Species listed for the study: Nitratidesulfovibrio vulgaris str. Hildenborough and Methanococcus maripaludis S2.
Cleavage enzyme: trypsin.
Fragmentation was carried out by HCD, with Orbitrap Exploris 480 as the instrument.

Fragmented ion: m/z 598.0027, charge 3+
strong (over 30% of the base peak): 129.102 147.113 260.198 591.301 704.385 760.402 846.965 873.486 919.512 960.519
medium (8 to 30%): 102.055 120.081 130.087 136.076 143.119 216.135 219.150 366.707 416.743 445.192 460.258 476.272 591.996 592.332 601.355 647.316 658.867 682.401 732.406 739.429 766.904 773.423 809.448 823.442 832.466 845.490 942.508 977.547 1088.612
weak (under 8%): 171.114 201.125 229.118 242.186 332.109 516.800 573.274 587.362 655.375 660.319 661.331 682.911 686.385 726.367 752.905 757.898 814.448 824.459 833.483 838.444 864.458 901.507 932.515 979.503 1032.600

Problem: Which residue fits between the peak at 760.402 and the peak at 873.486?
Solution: Taking the difference yields 113.084, in agreement with leucine or isoleucine (L/I), residue mass 113.084.

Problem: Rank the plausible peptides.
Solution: VFDREILSKIDSELK
Estimated probability: 99%
Other possibilities: nothing close

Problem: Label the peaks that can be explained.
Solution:
imm. E: 102.055
imm. F: 120.081
y1-H2O: 129.102
y1-NH3: 130.087
y1: 147.113
LS internal: 201.125
SK internal: 216.135
a2: 219.150
ID internal: 229.118
y2-H2O: 242.186
y2: 260.198
DSE internal: 332.109
y7++: 416.743
IDSE internal: 445.192
y8++: 460.258
y4: 476.272
y9++: 516.800
y5: 591.301
precursor-H2O+++: 591.996
precursor-H2O+++ 13C: 592.332
b10++: 601.355
b5: 647.316
b11++: 658.867
y6: 704.385
a6: 732.406
b13-H2O++: 757.898
b6: 760.402
b13++: 766.904
y13++: 773.423
b14-H2O++: 814.448
b14++: 823.442
y14-NH3++: 838.444
a7: 845.490
y14++: 846.965
b7: 873.486
y8-H2O: 901.507
y8: 919.512
b8-H2O: 942.508
b8: 960.519
y9: 1032.600
b9: 1088.612

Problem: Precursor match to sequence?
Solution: Theoretical m/z 597.9999; mass error +4.7 ppm.

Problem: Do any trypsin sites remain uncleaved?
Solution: 2 (after R4 and K9).

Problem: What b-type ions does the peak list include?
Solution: b5, b6, b7, b8, b9, b10, b11, b13 and b14.

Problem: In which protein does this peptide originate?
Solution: Bifunctional short chain isoprenyl diphosphate synthase (idsA, Q6M172, Methanococcus maripaludis), residues 2 to 16.